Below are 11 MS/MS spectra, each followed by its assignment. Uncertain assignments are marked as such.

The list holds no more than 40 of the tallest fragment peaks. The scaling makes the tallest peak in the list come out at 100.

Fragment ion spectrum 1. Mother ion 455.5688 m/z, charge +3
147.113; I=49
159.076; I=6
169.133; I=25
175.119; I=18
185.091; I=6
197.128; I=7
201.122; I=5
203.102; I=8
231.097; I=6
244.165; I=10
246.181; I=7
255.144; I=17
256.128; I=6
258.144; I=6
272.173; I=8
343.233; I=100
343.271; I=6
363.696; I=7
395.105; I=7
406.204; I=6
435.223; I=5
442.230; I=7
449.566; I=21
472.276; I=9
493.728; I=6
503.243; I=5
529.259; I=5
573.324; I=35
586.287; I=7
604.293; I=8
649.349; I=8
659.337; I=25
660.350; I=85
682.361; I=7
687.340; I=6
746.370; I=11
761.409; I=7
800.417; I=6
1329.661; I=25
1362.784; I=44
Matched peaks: 147.113 [y1] | 159.076 [int. GT] | 169.133 [int. PV-CO] | 185.091 [int. TT-H2O] | 197.128 [int. PV] | 203.102 [int. TT] | 231.097 [int. ET] | 246.181 [y2] | 258.144 [b2] | 343.233 [y3] | 442.230 [b4-H2O] | 449.566 [p-H2O^3] | 472.276 [y4] | 529.259 [b5-H2O] | 573.324 [y5] | 586.287 [b6-H2O] | 604.293 [b6] | 660.350 [y6] | 761.409 [y7] | 800.417 [y8-H2O]
Interpretation: KETTSGTSTEPVK
Reliability: 99%
Could also be: n/a
Chemical formula: C56H97N15O24
Organism: Homo sapiens

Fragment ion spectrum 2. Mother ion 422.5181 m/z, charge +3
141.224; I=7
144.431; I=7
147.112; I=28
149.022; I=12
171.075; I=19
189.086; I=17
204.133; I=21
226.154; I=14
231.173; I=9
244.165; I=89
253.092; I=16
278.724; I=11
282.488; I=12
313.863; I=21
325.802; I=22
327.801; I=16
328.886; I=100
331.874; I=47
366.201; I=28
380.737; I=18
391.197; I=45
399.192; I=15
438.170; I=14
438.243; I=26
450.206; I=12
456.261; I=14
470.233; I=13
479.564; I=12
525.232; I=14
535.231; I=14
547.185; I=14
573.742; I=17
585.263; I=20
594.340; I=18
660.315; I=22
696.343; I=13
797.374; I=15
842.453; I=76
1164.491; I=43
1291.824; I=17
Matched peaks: 147.112 [y1] | 189.086 [a2] | 226.154 [y2-H2O] | 244.165 [y2] | 399.192 [y7^2] | 525.232 [y9^2] | 573.742 [y10-H2O^2] | 660.315 [y6] | 797.374 [y7] | 1164.491 [y10]
Interpretation: TDDHHGTEEPK
Reliability: 99%
Could also be: n/a
Chemical formula: C51H76N16O22
Organism: Homo sapiens

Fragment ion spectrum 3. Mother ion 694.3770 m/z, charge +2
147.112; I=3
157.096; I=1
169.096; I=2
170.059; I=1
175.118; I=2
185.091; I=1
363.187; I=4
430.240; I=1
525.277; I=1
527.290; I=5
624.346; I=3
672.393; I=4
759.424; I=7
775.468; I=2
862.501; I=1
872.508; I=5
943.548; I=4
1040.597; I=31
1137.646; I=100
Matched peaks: 147.112 [y1] | 157.096 [int. SP-CO] | 169.096 [int. PA] | 185.091 [int. SP] | 363.187 [y3] | 672.393 [y6] | 759.424 [y7] | 872.508 [y8] | 943.548 [y9] | 1040.597 [y10] | 1137.646 [y11]
Interpretation: YSPPAISPLVSEK
Reliability: 99%
Could also be: n/a
Chemical formula: C64H102N14O20
Organism: Homo sapiens

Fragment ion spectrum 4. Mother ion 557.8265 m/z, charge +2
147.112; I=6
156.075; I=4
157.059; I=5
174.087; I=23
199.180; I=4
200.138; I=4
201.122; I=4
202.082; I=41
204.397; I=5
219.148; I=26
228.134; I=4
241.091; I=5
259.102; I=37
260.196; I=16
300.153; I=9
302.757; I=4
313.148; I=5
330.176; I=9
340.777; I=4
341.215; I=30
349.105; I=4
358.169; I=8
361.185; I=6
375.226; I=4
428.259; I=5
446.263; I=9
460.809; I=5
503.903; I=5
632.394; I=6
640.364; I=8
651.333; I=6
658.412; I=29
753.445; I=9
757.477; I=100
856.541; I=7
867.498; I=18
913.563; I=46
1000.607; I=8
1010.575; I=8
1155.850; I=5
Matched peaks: 147.112 [y1] | 174.087 [a2] | 202.082 [b2] | 241.091 [b3-H2O] | 259.102 [b3] | 260.196 [y2] | 300.153 [int. LAD] | 330.176 [a4] | 358.169 [b4] | 375.226 [y3] | 446.263 [y4] | 658.412 [y6] | 757.477 [y7] | 856.541 [y8] | 913.563 [y9] | 1000.607 [y10]
Interpretation: NSGVVVLADLK
Reliability: 99%
Could also be: n/a
Chemical formula: C49H87N13O16
Organism: Homo sapiens

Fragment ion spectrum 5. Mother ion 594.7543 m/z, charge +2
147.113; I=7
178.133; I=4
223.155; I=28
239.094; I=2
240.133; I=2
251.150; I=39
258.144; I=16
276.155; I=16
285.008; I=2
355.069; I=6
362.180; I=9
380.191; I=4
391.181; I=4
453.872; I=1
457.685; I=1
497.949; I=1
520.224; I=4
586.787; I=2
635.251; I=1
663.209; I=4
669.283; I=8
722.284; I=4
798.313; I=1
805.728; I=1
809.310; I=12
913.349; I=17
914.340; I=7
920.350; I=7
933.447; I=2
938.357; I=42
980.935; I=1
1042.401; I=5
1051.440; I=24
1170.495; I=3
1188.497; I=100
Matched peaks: 147.113 [y1] | 223.155 [a2] | 251.150 [b2] | 258.144 [y2-H2O] | 276.155 [y2] | 362.180 [b3-H2O] | 380.191 [b3] | 391.181 [y3] | 520.224 [y4] | 635.251 [y5] | 669.283 [b6] | 722.284 [y6] | 809.310 [y7] | 913.349 [b8] | 920.350 [y8-H2O] | 938.357 [y8] | 1042.401 [b9] | 1051.440 [y9] | 1188.497 [p]
Interpretation: HLESSDEDEK
Reliability: 99%
Could also be: n/a
Chemical formula: C47H73N13O23
Organism: Homo sapiens

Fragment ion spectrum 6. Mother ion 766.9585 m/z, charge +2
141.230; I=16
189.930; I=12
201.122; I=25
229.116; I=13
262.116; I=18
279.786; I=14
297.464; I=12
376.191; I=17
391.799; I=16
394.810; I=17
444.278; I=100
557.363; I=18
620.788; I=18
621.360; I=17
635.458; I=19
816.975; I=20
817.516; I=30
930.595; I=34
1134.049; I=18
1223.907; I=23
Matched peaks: 201.122 [a2] | 229.116 [b2] | 262.116 [int. FN] | 376.191 [b3] | 444.278 [y4] | 557.363 [y5] | 817.516 [y7] | 930.595 [y8]
Interpretation: DIFNLLFLLPSLK
Reliability: 99%
Could also be: n/a
Chemical formula: C76H121N15O18
Organism: Homo sapiens

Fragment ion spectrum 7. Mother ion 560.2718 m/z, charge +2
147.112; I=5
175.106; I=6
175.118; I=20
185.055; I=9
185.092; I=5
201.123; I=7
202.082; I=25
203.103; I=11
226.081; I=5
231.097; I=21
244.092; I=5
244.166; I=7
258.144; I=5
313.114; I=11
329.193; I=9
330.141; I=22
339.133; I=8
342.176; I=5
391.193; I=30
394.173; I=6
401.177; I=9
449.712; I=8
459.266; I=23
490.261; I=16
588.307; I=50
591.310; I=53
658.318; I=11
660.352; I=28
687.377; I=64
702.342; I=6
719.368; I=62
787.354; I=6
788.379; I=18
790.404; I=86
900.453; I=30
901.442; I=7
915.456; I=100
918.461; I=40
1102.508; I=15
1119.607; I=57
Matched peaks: 175.118 [y1] | 185.055 [b2-NH3] | 201.123 [int. TV] | 202.082 [b2] | 313.114 [b3-NH3] | 330.141 [b3] | 391.193 [y3] | 401.177 [b4] | 490.261 [y4] | 591.310 [y5] | 702.342 [y6-NH3] | 719.368 [y6] | 790.404 [y7] | 900.453 [y8-H2O] | 901.442 [y8-NH3] | 918.461 [y8]
Interpretation: SNQAQTVSER
Reliability: 99%
Could also be: n/a
Chemical formula: C43H74N16O19
Organism: Homo sapiens

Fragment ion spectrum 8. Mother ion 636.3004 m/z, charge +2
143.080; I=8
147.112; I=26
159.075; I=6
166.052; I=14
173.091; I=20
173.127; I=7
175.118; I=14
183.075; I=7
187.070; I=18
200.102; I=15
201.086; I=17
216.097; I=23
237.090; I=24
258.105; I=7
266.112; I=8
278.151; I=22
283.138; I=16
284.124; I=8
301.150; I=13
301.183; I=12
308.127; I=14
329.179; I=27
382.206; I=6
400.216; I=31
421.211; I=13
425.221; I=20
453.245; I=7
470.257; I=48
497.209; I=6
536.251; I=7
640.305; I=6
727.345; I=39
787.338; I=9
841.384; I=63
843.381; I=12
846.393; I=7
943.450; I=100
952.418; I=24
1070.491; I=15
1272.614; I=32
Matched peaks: 143.080 [b2] | 147.112 [y1] | 200.102 [b3] | 258.105 [int. AGE] | 266.112 [int. GEP-H2O] | 284.124 [int. GEP] | 470.257 [y4] | 846.393 [y8] | 943.450 [y9]
Interpretation: AAGEPGTSMPPEK
Reliability: 99%
Could also be: n/a
Chemical formula: C53H86N14O20S
Organism: Homo sapiens

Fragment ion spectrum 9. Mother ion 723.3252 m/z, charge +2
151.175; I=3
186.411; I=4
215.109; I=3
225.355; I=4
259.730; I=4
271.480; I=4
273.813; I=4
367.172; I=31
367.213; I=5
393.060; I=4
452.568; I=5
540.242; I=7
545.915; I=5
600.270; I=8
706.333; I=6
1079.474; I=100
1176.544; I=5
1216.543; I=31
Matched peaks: 367.172 [b3] | 540.242 [y10^2] | 600.270 [y11-NH3^2] | 1079.474 [y10] | 1216.543 [y11]
Interpretation: TQHPTDMNATSSR
Reliability: 60%
Could also be: n/a

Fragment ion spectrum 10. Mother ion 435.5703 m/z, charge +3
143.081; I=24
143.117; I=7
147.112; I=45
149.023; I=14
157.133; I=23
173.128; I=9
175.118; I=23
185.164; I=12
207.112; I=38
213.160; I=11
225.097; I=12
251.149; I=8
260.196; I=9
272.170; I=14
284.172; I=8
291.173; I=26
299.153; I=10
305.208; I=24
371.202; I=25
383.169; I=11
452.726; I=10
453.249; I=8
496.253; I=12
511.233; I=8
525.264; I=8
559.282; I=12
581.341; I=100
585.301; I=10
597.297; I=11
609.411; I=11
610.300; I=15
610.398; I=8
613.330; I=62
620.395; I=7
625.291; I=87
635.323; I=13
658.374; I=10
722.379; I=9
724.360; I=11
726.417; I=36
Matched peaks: 147.112 [y1] | 225.097 [int. SH] | 284.172 [y2] | 291.173 [y5^2] | 371.202 [y3] | 383.169 [b4] | 496.253 [b5] | 581.341 [y5] | 597.297 [a6] | 625.291 [b6] | 724.360 [b7]
Interpretation: STHGLEVPLSHK
Reliability: 99%
Could also be: n/a
Chemical formula: C57H93N17O18
Organism: Homo sapiens

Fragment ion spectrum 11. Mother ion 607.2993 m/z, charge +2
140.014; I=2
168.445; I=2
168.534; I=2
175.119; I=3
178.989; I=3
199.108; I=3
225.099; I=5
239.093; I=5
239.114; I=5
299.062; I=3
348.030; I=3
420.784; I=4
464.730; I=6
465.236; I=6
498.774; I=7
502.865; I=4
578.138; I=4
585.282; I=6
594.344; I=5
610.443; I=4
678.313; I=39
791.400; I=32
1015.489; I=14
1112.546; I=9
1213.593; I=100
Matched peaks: 175.119 [y1] | 199.108 [b2] | 464.730 [y8^2] | 465.236 [y8^2 13C] | 678.313 [y6] | 791.400 [y7] | 1015.489 [y9] | 1112.546 [y10] | 1213.593 [p]
Interpretation: TPSHLSSNSQR
Reliability: 99%
Could also be: n/a
Chemical formula: C48H80N18O19
Organism: Homo sapiens

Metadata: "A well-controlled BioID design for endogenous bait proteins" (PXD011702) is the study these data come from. The sample material stems from Homo sapiens. The study develops a BioID proximity-labelling design for endogenous p53 in which a T2A-BirA* module is knocked into the TP53 locus and a base editor converts T2A cleavage into a p53-BirA* fusion, giving isogenic control and bait populations. Endogenous-design samples are compared with forced overexpression of p53-BirA* and parental controls by label-free quantification after doxorubicin treatment, in biological triplicate. Digestion: trypsin. These spectra were measured on Q Exactive. Charge deconvolution was applied to those fragments whose charge was readable.